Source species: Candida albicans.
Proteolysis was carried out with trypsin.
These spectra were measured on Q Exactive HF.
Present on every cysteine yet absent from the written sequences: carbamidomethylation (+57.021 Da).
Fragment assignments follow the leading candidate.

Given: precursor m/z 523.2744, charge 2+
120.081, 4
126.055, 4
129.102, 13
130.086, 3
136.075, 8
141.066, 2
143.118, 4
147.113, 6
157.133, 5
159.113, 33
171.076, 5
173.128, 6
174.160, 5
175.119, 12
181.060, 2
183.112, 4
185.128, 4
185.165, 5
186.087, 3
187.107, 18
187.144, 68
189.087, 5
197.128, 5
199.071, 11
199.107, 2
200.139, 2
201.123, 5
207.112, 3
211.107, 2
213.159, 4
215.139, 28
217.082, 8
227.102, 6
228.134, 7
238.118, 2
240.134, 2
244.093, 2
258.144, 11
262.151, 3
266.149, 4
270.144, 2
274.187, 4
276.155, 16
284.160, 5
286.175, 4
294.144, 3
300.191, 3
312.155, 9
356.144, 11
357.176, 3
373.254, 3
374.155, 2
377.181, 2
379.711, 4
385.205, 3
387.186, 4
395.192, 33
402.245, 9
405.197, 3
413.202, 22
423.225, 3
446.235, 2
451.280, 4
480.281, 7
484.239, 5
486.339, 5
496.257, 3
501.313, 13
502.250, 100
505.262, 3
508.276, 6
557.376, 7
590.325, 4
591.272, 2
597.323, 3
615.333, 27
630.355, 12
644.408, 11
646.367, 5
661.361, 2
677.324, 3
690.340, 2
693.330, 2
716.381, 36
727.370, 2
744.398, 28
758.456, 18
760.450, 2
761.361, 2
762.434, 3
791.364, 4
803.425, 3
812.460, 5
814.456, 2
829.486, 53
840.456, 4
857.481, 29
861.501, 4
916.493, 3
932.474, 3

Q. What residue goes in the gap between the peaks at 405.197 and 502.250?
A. Observed 97.053, residue mass 97.053, matched to proline (P).

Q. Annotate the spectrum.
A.
* 147.113 = y1
* 276.155 = y2
* 405.197 = y3
* 502.250 = y4
* 615.333 = y5
* 716.381 = y6
* 916.493 = y8
* 217.082 = b2
* 129.102 = y1-H2O
* 130.086 = y1-NH3
* 258.144 = y2-H2O
* 387.186 = y3-H2O
* 484.239 = y4-H2O
* 597.323 = y5-H2O
* 199.071 = b2-H2O
* 312.155 = b3-H2O
* 413.202 = b4-H2O
* 189.087 = a2
* 356.144 = internal-PEE

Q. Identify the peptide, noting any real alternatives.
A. ESLTLPEEK, probability 99%
Probable second peptide in the scan: TLANSALVVR, 2+, precursor 522.31. Ions: y1 175.119, b2 215.139, y2 274.187, b3 286.175, y3 373.254, y4 486.339, y5 557.376, y6 644.408, y8 829.486